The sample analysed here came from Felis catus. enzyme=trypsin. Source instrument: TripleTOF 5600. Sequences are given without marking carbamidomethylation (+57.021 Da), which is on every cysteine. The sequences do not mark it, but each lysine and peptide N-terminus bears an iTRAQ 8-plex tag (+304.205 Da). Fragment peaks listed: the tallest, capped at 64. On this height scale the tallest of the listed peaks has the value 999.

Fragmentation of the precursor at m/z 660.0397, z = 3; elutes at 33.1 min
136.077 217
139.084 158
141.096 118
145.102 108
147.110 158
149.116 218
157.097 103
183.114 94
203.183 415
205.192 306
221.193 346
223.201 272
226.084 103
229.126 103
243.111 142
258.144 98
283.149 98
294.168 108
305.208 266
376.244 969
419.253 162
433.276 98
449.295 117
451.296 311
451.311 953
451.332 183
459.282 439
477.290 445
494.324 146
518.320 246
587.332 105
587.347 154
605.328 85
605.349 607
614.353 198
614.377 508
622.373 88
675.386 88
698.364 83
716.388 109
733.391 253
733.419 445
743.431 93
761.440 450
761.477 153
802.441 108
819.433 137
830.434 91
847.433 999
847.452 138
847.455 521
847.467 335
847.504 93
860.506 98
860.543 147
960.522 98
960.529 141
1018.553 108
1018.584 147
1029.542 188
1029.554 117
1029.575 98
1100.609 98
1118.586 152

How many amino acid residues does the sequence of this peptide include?
12 residues in total.

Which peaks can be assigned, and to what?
{"immonium Y": 136.077, "int. SAV": 258.144, "tag ion": 305.208, "b1": 376.244, "a2": 449.295, "y1": 451.311, "b2-H2O": 459.282, "b2": 477.290, "b3-H2O": 587.347, "b3": 605.349, "y8-H2O 2+": 614.353, "y2": 614.377, "b4-NH3": 716.388, "b4": 733.419, "y3-H2O": 743.431, "y3": 761.440, "b5-NH3": 830.434, "b5": 847.455, "y4": 860.506, "b6": 960.529, "y6": 1018.584, "b7-H2O": 1029.554, "b8": 1118.586}

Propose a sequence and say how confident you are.
ATQQNISAVFYK - very high

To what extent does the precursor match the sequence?
Calculated m/z 660.0454 implies an error of -8.7 ppm.

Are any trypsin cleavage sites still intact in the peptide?
Zero missed sites.

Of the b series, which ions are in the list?
b1, b2, b3, b4, b5, b6 and b8.

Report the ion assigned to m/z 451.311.
That's y1 at m/z 451.311, in other words the last residue (K), charge 1+.